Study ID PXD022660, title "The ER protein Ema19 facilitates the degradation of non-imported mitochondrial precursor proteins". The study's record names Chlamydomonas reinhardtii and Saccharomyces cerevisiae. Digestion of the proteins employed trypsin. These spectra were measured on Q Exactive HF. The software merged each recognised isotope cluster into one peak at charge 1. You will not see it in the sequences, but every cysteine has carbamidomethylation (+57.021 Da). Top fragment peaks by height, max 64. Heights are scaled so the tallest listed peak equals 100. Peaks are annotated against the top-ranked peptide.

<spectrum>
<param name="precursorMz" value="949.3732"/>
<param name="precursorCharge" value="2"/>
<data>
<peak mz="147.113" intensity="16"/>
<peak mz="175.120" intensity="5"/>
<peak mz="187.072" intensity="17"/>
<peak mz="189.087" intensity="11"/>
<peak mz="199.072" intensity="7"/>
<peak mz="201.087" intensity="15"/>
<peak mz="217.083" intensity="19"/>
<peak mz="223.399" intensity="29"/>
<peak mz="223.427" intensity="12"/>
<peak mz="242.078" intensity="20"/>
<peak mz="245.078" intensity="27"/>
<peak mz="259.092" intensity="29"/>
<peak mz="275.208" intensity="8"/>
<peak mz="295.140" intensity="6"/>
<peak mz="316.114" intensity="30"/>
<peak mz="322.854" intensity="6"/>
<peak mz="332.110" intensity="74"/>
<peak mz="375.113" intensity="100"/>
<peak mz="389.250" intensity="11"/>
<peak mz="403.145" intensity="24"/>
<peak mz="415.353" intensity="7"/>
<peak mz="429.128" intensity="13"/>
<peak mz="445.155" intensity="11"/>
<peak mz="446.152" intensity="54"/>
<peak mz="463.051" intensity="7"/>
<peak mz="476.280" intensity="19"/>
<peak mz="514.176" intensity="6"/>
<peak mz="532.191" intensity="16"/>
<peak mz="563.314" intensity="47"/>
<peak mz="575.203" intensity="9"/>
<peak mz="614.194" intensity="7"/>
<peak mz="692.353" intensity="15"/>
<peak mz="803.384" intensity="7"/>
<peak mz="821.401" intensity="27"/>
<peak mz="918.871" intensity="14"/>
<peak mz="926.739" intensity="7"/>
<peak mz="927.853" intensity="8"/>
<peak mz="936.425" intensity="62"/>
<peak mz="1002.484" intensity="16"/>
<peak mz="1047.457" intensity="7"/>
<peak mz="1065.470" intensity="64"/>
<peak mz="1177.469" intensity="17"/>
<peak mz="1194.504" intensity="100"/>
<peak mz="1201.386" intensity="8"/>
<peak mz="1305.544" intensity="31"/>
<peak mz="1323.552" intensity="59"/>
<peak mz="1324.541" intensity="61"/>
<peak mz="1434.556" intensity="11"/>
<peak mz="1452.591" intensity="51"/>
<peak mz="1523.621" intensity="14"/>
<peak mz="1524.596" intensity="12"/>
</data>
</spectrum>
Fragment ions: 147.113 y1 +K, 275.208 y2 +K, 389.250 y3 +N, 476.280 y4 +S, 563.314 y5 +S, 692.353 y6 +E, 821.401 y7 +E, 936.425 y8 +D, 1065.470 y9 +E, 1194.504 y10 +E, 1323.552 y11 +E, 1452.591 y12 +E, 1523.621 y13 +A, 375.113 b3 +[+43.0058]-SED, 446.152 b4 +A, 575.203 b5 +E, 803.384 y7-H2O, 1047.457 y9-H2O, 1177.469 y10-NH3, 1305.544 y11-H2O, 242.078 b2-H2O, 187.072 DA internal, 189.087 ES-CO internal, 199.072 ES-H2O internal, 201.087 AE internal, 217.083 ES internal, 245.078 ED internal, 259.092 EE internal, 316.114 EDA internal, 445.155 EDAE internal
Best candidate: [+43.0058]-SEDAEEEEDEESSNKK
Confidence: 90%
Chemical formula: C72H112N20O40; Monoisotopic mass: 1896.7345 Da; Error: -1.4 ppm; Bonds covered: 13 of 15; From protein: Nuclear localization sequence-binding protein (NSR1, P27476); Protein's organism: Saccharomyces cerevisiae; Order not shown by the fragments: S1-D3